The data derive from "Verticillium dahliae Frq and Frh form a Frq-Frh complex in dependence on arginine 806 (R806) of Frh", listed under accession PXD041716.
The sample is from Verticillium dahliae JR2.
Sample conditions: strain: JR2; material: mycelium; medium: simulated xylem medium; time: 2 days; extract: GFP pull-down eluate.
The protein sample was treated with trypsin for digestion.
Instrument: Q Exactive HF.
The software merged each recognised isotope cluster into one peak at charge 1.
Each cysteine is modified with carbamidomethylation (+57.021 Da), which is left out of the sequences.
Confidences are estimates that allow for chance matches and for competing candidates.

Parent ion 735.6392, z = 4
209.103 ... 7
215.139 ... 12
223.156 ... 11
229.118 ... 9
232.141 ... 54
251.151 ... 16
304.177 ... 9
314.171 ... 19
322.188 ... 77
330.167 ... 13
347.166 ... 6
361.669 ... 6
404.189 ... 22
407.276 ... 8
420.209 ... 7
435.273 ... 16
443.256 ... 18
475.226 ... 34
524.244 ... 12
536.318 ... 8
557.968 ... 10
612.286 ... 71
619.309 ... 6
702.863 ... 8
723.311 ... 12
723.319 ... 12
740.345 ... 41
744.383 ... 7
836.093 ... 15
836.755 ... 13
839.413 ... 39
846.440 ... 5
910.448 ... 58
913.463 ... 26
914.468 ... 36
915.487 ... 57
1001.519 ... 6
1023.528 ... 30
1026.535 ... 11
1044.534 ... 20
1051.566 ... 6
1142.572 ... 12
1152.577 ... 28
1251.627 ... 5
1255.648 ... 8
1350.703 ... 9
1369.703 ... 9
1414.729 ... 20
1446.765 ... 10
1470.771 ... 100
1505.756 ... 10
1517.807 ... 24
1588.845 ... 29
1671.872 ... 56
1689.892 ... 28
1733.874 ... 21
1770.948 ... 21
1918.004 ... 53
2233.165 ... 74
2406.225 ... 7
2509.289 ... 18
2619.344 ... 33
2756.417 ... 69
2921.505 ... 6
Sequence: LAHLTGDIREPATAAATVELAVQHAGNGR, probable
Modifications: none
Intensity explained: 30%
Cleavages seen: 10 of 28
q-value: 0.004
Source protein: Short-chain dehydrogenase (BJF96_g979, A0A2J8CG44)
Position in protein: 64-92
Organism: Verticillium dahliae
Neutral mass: 2938.528 Da
Order not shown by the fragments: L1-H3, G6-A14, V18-E19, L20-A21, V22-N27, G28-R29
Annotated peaks:
209.103 ... 7 <?>
215.139 ... 12 <?>
223.156 ... 11 <?>
229.118 ... 9 <?>
232.141 ... 54 <y2>
251.151 ... 16 <?>
304.177 ... 9 <b3-H2O>
314.171 ... 19 <internal-ELA>
322.188 ... 77 <b3>
330.167 ... 13 <internal-TVE>
347.166 ... 6 <?>
361.669 ... 6 <y7-NH3²⁺>
404.189 ... 22 <?>
407.276 ... 8 <a4>
420.209 ... 7 <?>
435.273 ... 16 <b4>
443.256 ... 18 <?>
475.226 ... 34 <?>
524.244 ... 12 <?>
536.318 ... 8 <b5>
557.968 ... 10 <?>
612.286 ... 71 <?>
619.309 ... 6 <?>
702.863 ... 8 <?>
723.311 ... 12 <?>
723.319 ... 12 <?>
740.345 ... 41 <?>
744.383 ... 7 <?>
836.093 ... 15 <?>
836.755 ... 13 <?>
839.413 ... 39 <?>
846.440 ... 5 <?>
910.448 ... 58 <?>
913.463 ... 26 <?>
914.468 ... 36 <?>
915.487 ... 57 <?>
1001.519 ... 6 <?>
1023.528 ... 30 <?>
1026.535 ... 11 <?>
1044.534 ... 20 <?>
1051.566 ... 6 <b21²⁺>
1142.572 ... 12 <?>
1152.577 ... 28 <?>
1251.627 ... 5 <?>
1255.648 ... 8 <?>
1350.703 ... 9 <?>
1369.703 ... 9 <y27-NH3²⁺>
1414.729 ... 20 <?>
1446.765 ... 10 <b14>
1470.771 ... 100 <?>
1505.756 ... 10 <?>
1517.807 ... 24 <b15>
1588.845 ... 29 <b16>
1671.872 ... 56 <b17-H2O>
1689.892 ... 28 <b17>
1733.874 ... 21 <?>
1770.948 ... 21 <b18-H2O>
1918.004 ... 53 <b19>
2233.165 ... 74 <?>
2406.225 ... 7 <?>
2509.289 ... 18 <?>
2619.344 ... 33 <?>
2756.417 ... 69 <?>
2921.505 ... 6 <?>